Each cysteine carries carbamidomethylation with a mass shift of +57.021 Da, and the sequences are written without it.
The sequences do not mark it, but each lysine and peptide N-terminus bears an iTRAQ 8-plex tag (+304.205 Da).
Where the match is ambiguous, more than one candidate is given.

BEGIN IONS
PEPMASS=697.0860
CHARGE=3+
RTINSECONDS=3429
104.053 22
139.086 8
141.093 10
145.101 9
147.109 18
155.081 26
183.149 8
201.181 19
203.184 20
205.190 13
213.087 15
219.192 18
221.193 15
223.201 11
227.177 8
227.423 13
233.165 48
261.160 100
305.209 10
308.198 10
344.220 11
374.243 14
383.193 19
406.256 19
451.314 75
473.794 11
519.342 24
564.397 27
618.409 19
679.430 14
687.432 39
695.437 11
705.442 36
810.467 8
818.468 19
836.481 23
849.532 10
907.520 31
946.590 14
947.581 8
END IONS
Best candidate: TLVSMPPLPGLDLK
Confidence: 99%
Mods: only the fixed ones | Formula: C82[13C]14H165N21[15N]2O25S | Error: -5.6 ppm | Matched intensity: 49% | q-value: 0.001 | Protein match: Regulatory factor X5 (RFX5, A0A452FEG4) | Position in protein: 168-181 | Organism: Capra hircus | Measured neutral mass: 2088.236 Da | Stretches of unproven order: P6-L8, G10-L11
Assigned peaks:
104.053,immonium M
155.081,int(PG)
305.209,whole tag
383.193,int(PGLD)
406.256,b1+
451.314,y1+
473.794,y6++
519.342,b2+
564.397,y2+
618.409,b3+
679.430,y3+
687.432,b4-H2O+
705.442,b4+
818.468,b5-H2O+
836.481,b5+
849.532,y5+
946.590,y6+

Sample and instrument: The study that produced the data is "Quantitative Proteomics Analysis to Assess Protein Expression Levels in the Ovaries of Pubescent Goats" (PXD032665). organism=Capra hircus. Sample conditions: strain: Anhui white goat; material: ovary; itraq mix: prepubertal and pubertal ovaries. Peptides were produced with trypsin as the protease. Spectra from Q Exactive HF.